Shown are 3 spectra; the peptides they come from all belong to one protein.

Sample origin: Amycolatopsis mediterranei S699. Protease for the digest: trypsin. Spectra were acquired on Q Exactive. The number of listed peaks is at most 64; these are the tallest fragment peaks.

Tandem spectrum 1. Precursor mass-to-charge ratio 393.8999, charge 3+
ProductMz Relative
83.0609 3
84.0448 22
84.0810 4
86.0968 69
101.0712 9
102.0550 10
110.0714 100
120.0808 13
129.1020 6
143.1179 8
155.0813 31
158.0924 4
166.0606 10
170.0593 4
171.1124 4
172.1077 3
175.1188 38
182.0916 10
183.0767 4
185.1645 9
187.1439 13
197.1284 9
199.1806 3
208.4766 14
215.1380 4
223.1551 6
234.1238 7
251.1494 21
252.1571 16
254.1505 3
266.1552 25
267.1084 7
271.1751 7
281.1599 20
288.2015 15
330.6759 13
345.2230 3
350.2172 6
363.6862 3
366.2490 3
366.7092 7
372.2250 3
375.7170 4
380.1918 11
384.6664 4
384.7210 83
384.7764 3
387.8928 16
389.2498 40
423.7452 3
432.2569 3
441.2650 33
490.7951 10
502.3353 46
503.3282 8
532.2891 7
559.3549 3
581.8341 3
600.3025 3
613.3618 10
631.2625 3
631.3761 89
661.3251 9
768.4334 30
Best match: QAVLHELTLR - near certain
Explained peaks:
84.0448,imm. E-H2O
86.0968,imm. L/I
101.0712,a1
102.0550,imm. E
110.0714,imm. H
143.1179,internal AV-CO
158.0924,y1-NH3
171.1124,internal AV
172.1077,a2
175.1188,y1
182.0916,b2-H2O
183.0767,b2-NH3
187.1439,internal LT-CO
197.1284,internal LT-H2O
215.1380,internal LT
223.1551,internal LH-CO
251.1494,internal LH
266.1552,b5-H2O++
267.1084,internal HE
271.1751,a3
281.1599,b3-H2O
288.2015,y2
330.6759,b6-H2O++
350.2172,internal VLH
372.2250,y3-NH3
375.7170,y6-H2O++
380.1918,internal LHE
384.7210,y6++
387.8928,precursor-H2O+++
389.2498,y3
432.2569,y7-H2O++
441.2650,y7++
490.7951,y8++
502.3353,y4
532.2891,b5-NH3
613.3618,y5-H2O
631.3761,y5
661.3251,b6-NH3
768.4334,y6

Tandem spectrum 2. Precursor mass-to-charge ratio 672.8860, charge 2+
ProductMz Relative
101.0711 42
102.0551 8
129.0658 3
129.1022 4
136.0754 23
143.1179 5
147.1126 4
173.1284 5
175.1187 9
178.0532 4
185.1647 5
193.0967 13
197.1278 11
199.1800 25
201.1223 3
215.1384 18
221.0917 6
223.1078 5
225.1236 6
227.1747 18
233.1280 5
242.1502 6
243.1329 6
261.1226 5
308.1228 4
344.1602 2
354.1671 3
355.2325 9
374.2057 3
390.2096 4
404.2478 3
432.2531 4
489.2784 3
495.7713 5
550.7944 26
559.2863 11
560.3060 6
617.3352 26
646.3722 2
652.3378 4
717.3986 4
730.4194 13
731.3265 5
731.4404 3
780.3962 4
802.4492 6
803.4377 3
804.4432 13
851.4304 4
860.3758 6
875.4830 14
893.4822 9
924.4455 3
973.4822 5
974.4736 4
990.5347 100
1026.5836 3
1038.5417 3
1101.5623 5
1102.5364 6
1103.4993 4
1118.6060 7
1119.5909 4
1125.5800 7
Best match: LLQPYLGQSGLR - near certain
Explained peaks:
101.0711,imm. Q
136.0754,imm. Y
175.1187,y1
199.1800,a2
227.1747,b2
233.1280,internal PY-CO
242.1502,internal LQ
261.1226,internal PY
355.2325,b3
374.2057,internal PYL
432.2531,y4
495.7713,y9++
550.7944,y10-H2O++
559.2863,internal PYLGQ
617.3352,y6
730.4194,y7
893.4822,y8
990.5347,y9
1101.5623,y10-NH3
Probable second peptide in the scan: VTHDLTQEEIAQYVGASR (3+, m/z 673.00): b2 201.1223, y4 390.2096, y5 489.2784, y6 652.3378, y7 780.3962, y8 851.4304, b8 924.4455

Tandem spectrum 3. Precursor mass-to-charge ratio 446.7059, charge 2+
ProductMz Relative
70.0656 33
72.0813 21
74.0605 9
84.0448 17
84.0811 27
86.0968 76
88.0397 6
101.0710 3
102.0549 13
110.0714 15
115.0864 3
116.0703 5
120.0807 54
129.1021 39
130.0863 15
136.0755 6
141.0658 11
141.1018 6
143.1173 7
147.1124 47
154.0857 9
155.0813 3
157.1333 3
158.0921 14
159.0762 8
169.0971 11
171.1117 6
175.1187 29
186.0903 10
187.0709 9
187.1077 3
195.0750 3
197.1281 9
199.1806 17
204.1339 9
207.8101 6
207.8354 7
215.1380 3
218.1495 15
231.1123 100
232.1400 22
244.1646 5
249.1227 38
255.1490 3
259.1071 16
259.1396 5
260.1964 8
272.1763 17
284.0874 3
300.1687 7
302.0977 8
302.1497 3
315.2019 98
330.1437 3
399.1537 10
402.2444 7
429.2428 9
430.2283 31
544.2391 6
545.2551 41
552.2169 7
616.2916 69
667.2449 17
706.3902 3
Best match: EFADDPAK - near certain
Explained peaks:
70.0656,imm. P
84.0448,imm. E-H2O
84.0811,imm. K-NH3
88.0397,imm. D
102.0549,a1
120.0807,imm. F
129.1021,y1-H2O
130.0863,y1-NH3
141.1018,internal PA-CO
147.1124,y1
159.0762,internal AD-CO
169.0971,internal PA
187.0709,internal AD
218.1495,y2
249.1227,a2
259.1071,b2-H2O
302.0977,internal ADD
315.2019,y3
330.1437,b3-H2O
430.2283,y4
545.2551,y5
616.2916,y6

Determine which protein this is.
SurA-like protein (RAM_42195, A0A9R0P5Y0).

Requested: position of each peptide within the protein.
QAVLHELTLR (79-88), EFADDPAK (185-192), LLQPYLGQSGLR (296-307).

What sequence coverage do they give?
Coverage: 30 of 344 residues, 9%.